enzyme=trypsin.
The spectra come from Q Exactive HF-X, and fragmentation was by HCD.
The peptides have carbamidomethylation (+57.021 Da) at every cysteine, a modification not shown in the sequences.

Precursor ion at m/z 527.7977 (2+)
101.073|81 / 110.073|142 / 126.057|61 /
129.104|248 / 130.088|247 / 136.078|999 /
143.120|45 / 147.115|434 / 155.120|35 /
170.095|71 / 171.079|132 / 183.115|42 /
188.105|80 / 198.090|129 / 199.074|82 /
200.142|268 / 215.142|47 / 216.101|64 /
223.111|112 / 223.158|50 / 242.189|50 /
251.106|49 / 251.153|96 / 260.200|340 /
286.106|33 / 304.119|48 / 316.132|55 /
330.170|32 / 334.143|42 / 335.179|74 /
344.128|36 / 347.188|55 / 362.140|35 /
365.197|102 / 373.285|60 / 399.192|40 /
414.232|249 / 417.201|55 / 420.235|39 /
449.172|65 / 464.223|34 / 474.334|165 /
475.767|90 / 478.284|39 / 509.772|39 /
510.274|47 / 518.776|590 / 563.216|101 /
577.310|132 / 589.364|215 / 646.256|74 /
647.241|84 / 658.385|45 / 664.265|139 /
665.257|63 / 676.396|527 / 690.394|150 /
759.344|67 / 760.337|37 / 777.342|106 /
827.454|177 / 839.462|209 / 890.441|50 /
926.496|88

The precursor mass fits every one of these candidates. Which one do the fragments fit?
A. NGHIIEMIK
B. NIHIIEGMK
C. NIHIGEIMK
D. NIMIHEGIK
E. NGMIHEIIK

(B)

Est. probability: 99%
Peak annotations:
| m/z | ion |
|---|---|
| 147.115 | y(1) |
| 335.179 | y(3) |
| 464.223 | y(4) |
| 577.310 | y(5) |
| 690.394 | y(6) |
| 827.454 | y(7) |
| 414.232 | y(7)²⁺ |
| 365.197 | b(3) |
| 478.284 | b(4) |
| 129.104 | y(1)-H2O |
| 130.088 | y(1)-NH3 |
| 347.188 | b(3)-H2O |
| 200.142 | a(2) |
| 110.073 | imm H |
Further peaks fit a co-eluting peptide: QSYSDTILK [z=2] - b(2) 216.101, y(2) 260.200, y(3) 373.285, y(4) 474.334, y(5) 589.364, y(6) 676.396, y(7) 839.462, y(8) 926.496